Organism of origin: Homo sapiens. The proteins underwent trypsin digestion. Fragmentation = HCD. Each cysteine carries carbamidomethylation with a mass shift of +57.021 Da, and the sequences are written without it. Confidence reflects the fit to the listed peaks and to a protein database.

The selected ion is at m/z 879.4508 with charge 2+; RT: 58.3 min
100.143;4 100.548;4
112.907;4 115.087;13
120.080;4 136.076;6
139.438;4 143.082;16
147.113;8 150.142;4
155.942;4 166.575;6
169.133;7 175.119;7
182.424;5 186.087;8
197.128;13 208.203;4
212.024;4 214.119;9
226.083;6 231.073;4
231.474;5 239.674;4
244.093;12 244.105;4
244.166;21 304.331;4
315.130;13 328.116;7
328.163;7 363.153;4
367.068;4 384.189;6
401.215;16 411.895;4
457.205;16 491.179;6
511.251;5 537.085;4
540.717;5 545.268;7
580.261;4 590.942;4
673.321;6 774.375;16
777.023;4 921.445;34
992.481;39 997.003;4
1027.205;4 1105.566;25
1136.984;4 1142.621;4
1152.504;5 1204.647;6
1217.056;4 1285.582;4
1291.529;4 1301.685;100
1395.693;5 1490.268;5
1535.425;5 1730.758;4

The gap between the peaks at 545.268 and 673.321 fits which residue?
The separation is 128.053, consistent with glutamine (Q) at residue mass 128.059.

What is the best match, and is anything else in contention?
(carb)-VANEPVLAFTQGSPER (firm, 99%)

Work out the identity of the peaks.
175.12: y1; 401.22: y3; 545.27: y5; 673.32: y6; 774.38: y7; 921.45: y8; 992.48: y9; 1105.57: y10; 1301.69: y12; 143.08: b1; 214.12: b2; 328.16: b3; 457.21: b4; 384.19: y3-NH3; 115.09: a1; 169.13: int(PV-CO); 186.09: int(AN); 197.13: int(PV); 226.08: int(NE-H2O); 244.09: int(NE); 315.13: int(ANE); 120.08: immonium F

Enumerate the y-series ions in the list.
y1, y3, y5, y6, y7, y8, y9, y10 and y12.